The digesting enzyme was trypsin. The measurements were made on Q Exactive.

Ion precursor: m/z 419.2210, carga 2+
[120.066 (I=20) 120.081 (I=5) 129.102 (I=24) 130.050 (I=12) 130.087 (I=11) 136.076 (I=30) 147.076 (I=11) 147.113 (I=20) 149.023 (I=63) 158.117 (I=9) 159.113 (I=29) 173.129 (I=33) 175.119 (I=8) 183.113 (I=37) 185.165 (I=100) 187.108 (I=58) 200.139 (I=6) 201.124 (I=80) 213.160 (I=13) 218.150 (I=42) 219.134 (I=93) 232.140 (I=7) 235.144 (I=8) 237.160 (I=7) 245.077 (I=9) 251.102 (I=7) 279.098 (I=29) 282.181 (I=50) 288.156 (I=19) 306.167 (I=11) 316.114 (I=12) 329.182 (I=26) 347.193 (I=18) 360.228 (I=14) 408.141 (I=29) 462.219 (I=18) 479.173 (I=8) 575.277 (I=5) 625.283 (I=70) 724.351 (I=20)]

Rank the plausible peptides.
LVYDEAK (high)

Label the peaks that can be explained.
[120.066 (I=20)[unassigned] 120.081 (I=5)[unassigned] 129.102 (I=24)[y1-H2O] 130.050 (I=12)[unassigned] 130.087 (I=11)[y1-NH3] 136.076 (I=30)[immonium Y] 147.076 (I=11)[unassigned] 147.113 (I=20)[y1] 149.023 (I=63)[unassigned] 158.117 (I=9)[unassigned] 159.113 (I=29)[unassigned] 173.129 (I=33)[unassigned] 175.119 (I=8)[unassigned] 183.113 (I=37)[unassigned] 185.165 (I=100)[a2] 187.108 (I=58)[unassigned] 200.139 (I=6)[y2-H2O] 201.124 (I=80)[y2-NH3] 213.160 (I=13)[b2] 218.150 (I=42)[y2] 219.134 (I=93)[unassigned] 232.140 (I=7)[unassigned] 235.144 (I=8)[unassigned] 237.160 (I=7)[unassigned] 245.077 (I=9)[int(DE)] 251.102 (I=7)[int(YD-CO)] 279.098 (I=29)[int(YD)] 282.181 (I=50)[unassigned] 288.156 (I=19)[unassigned] 306.167 (I=11)[unassigned] 316.114 (I=12)[int(DEA)] 329.182 (I=26)[y3-H2O] 347.193 (I=18)[y3] 360.228 (I=14)[unassigned] 408.141 (I=29)[int(YDE)] 462.219 (I=18)[y4] 479.173 (I=8)[unassigned] 575.277 (I=5)[unassigned] 625.283 (I=70)[y5] 724.351 (I=20)[y6]]